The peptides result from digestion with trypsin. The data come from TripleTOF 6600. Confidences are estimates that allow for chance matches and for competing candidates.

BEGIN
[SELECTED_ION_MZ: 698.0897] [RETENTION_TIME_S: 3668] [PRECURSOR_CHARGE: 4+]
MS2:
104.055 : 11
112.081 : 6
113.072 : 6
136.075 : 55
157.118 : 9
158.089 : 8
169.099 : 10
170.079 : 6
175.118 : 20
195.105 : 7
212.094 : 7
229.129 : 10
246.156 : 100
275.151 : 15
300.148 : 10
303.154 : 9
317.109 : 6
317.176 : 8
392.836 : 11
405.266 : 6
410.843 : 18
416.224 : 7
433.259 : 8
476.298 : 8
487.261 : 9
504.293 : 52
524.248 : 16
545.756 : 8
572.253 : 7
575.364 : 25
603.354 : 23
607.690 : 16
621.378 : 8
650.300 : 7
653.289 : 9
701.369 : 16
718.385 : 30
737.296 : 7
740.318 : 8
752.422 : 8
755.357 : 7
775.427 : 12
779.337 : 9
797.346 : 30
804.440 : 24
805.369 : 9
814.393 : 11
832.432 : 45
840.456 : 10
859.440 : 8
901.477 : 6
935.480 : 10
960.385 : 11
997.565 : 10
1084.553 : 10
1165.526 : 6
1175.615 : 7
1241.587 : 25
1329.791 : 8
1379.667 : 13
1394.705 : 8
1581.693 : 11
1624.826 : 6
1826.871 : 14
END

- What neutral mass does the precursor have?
  Evaluating 4 × (m/z − 1.00728) gives 2788.330 Da.

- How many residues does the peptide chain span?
  Residues: 25.

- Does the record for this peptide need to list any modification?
  Negative.

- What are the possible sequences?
  RYIAVDGGMSDNIRPALYGSEYDAR (prob. 99%)

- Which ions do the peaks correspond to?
  175.118: y1; 246.156: y2; 524.248: y4; 653.289: y5; 740.318: y6; 797.346: y7; 1241.587: y11; 1624.826: y14; 1826.871: y16; 433.259: b3; 504.293: b4; 603.354: b5; 718.385: b6; 832.432: b8; 1165.526: b11; 158.089: y1-NH3; 229.129: y2-NH3; 779.337: y7-H2O; 1379.667: y12-H2O; 416.224: b3-NH3; 487.261: b4-NH3; 701.369: b6-NH3; 814.393: b15-H2O²⁺; 405.266: a3; 476.298: a4; 575.364: a5; 804.440: a8; 169.099: PA internal; 317.109: SDN internal; 104.055: imm M; 136.075: imm Y

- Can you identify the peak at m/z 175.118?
  m/z: 175.118 | Ion: y1 | Description: the last residue (R), charge 1+

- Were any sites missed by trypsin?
  Yes, 1: after R1.

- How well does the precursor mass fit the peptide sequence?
  The m/z should be 698.0882 in theory, so the error is +2.1 ppm.